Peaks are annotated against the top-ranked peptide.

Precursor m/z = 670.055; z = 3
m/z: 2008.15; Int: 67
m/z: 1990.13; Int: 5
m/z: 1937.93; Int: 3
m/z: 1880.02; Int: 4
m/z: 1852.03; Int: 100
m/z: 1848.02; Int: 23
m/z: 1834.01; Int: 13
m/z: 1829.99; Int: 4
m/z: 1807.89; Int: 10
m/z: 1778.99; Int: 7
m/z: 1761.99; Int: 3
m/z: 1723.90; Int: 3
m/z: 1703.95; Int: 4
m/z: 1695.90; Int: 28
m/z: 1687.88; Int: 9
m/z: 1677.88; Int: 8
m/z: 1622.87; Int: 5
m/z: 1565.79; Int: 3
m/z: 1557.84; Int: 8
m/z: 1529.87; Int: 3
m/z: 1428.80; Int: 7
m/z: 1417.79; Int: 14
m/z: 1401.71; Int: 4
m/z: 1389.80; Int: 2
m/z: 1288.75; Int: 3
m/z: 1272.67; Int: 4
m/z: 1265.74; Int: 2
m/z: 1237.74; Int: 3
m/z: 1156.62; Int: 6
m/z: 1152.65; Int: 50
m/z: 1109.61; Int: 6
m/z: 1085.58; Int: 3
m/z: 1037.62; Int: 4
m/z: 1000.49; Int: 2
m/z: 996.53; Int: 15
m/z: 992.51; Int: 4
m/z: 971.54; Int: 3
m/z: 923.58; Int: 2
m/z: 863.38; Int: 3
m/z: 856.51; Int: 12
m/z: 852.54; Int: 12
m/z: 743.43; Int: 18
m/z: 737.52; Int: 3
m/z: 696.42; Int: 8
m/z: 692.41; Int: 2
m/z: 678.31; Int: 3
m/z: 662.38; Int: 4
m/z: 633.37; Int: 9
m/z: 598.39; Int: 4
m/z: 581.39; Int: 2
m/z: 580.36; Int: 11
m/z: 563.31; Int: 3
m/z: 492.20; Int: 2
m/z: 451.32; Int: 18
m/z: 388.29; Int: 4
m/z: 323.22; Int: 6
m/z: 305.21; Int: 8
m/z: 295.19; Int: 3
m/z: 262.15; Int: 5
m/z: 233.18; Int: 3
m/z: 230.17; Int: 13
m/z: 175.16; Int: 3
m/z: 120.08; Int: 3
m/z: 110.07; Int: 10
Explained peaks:
parent 2008.15
b5 1152.65
y1 451.32
y3 743.43
b2 852.54
y4 856.51
y2 580.36
b6++ 633.37
b8 1557.84
cleaved tag 305.21
b7 1428.80
y7 1156.62
b4 1037.62
b1 737.52
y5 971.54
y6 1085.58
a6 1237.74
b6 1265.74
b3 923.58
Hits: {"[TMTpro]-K[TMTpro]DANDIYEK[TMTpro]": 0.99}
Mods: a TMTpro tag on the N-terminus, a TMTpro tag on K1 and a TMTpro tag on K9; Theoretical neutral mass: 2007.1458 Da; From protein: Chloride intracellular channel protein 6 (Clic6, Q811Q2); Residues: 494-502; Protein's organism: Rattus norvegicus; Precursor neutral mass: 2007.143 Da

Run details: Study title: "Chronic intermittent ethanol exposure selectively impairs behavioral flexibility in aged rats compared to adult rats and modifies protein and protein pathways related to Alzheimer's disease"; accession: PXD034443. Species sampled: Rattus norvegicus. Conditions of this sample: material: hippocampus; time: aged (70 weeks old at start); tmt mix: ethanol gavage and water gavage rats; fraction: 2. enzyme=trypsin. Instrument of acquisition: Q Exactive HF.